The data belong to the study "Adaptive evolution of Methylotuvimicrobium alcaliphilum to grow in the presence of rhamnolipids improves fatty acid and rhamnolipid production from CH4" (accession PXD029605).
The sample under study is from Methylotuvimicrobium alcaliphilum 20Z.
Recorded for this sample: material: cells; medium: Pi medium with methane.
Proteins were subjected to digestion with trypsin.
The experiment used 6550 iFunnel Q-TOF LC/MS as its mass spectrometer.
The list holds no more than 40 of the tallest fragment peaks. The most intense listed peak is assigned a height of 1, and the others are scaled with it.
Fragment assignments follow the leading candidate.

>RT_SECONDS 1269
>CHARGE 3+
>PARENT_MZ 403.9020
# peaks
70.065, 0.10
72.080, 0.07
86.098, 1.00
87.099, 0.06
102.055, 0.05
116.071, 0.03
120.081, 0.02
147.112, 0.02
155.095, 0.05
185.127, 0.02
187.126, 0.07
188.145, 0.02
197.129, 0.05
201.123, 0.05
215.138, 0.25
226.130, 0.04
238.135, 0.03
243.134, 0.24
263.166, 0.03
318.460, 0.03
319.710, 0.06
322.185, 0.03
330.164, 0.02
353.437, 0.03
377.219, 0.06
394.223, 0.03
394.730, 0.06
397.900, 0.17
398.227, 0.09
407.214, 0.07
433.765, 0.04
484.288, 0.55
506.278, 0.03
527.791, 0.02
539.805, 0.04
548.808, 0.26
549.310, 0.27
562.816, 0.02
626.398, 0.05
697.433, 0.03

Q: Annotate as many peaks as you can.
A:
* 263.166 = y4^2+
* 319.710 = y5^2+
* 377.219 = y6^2+
* 433.765 = y7^2+
* 484.288 = y8^2+
* 548.808 = y9^2+
* 243.134 = b2
* 539.805 = y9-18^2+
* 215.138 = a2
* 397.900 = prec-18^3+
* 398.227 = prec-17^3+
* 330.164 = internal TID
* 70.065 = immonium P
* 86.098 = immonium L/I
* 102.055 = immonium E
* 549.310 = y9^2+ 13C

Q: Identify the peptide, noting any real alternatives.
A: IETIDLPRPR
Reliability: 99%
Not ruled out: -